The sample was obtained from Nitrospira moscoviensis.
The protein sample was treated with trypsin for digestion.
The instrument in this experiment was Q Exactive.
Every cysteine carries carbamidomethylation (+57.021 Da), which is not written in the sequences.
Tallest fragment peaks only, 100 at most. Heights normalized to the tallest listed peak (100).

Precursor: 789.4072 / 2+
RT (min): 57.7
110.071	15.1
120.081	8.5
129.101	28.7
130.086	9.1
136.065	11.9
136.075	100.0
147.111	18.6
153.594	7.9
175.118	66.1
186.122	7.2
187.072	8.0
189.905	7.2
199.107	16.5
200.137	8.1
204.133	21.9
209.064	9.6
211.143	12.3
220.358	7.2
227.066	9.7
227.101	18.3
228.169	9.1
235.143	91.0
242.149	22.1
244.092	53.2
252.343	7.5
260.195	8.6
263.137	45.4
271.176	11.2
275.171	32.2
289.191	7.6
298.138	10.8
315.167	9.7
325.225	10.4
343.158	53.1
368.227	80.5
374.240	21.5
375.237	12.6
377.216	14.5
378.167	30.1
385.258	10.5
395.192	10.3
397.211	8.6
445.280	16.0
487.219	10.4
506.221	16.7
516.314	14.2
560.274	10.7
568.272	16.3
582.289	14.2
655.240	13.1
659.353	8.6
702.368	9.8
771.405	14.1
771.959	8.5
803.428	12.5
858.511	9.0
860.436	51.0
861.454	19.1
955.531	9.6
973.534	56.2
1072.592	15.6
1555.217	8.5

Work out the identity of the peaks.
y1 (147.11) | y2 (204.13) | y3 (275.17) | y4 (374.24) | y5 (445.28) | y6 (516.31) | y8 (702.37) | y9 (803.43) | y10 (860.44) | y11 (973.53) | y12 (1072.59) | b2 (263.14) | b3 (378.17) | b4 (506.22) | y1-H2O (129.10) | y1-NH3 (130.09) | y2-H2O (186.12) | y11-H2O (955.53) | a2 (235.14) | GE internal (187.07) | AAV internal (242.15) | DQ internal (244.09) | VDQ internal (343.16) | imm(Y) (136.08)

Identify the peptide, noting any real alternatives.
YVDQVIGTGEAAVAGK
Match confidence: very strong

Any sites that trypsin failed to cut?
No.

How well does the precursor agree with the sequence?
The theoretical m/z is 789.4121, which gives an error of -6.2 ppm.

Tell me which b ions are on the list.
b2, b3 and b4.